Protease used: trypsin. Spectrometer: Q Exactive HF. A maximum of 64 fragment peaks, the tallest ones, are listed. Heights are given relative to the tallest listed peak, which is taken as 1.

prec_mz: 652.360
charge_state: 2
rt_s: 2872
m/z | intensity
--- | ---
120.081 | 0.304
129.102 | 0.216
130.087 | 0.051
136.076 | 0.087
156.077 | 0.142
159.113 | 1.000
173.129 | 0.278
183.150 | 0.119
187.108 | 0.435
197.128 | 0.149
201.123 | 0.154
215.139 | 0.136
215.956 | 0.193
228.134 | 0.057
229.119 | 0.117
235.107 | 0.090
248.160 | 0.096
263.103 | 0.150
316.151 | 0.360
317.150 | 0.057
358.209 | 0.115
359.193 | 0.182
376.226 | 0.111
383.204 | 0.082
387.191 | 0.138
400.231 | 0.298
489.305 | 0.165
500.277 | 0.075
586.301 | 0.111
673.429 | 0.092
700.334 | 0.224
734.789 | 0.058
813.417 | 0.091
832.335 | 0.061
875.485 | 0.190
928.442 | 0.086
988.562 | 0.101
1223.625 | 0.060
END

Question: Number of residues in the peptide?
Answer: Length: 12 residues.

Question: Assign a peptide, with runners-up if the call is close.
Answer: SVEISDLAIQTK
Match confidence: 0.99

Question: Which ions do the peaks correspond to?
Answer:
129.102	y1-H2O
130.087	y1-NH3
159.113	a2
173.129	IS-CO internal
187.108	b2
201.123	IS internal
229.119	VE internal
248.160	y2
316.151	b3
358.209	y3-H2O
359.193	y3-NH3
376.226	y3
489.305	y4
673.429	y6
875.485	y8
988.562	y9

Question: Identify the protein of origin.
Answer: Rhamnogalacturonase A/B/Epimerase-like pectate lyase domain-containing protein (CNMCM8927_007857, A0AAN5YN54, Aspergillus lentulus), residues 681 to 692 (other genes whose proteins hold it: 2).

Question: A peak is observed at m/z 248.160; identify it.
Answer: m/z 248.160 is y2: the last 2 residues (TK), charge 1+.